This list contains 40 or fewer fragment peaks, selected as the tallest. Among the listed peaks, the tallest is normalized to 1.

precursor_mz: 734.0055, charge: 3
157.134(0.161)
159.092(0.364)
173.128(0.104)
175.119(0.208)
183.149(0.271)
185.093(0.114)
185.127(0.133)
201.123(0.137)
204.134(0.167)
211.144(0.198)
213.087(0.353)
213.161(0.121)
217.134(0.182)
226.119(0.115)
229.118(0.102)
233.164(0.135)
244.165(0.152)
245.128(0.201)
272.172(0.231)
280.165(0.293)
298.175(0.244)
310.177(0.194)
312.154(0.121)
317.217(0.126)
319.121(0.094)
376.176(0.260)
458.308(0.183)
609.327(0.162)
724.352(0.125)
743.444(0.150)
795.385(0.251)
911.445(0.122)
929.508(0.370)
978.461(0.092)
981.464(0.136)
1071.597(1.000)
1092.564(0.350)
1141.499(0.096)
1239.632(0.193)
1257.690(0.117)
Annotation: 310.177 y2 +YK | 609.327 y5 +GEI | 724.352 y6 +D | 795.385 y7 +A | 981.464 y8 +W | 1141.499 y9 +C[Carbamidomethyl] | 159.092 imm(W)
Proposed peptides: {"TATVNDWSAIC[Carbamidomethyl]WADGEIYK": "strong, 90%"}
Mods: carbamidomethylation on C11; Precursor mass error: +0.2 ppm; Stretches of unproven order: T1-I10, G15-I17, Y18-K19

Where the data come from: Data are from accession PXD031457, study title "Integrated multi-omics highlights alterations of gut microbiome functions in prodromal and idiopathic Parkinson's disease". Sample conditions: organism: human gut metagenome; material: feces. Proteolysis was carried out with trypsin. Acquired on Q Exactive HF.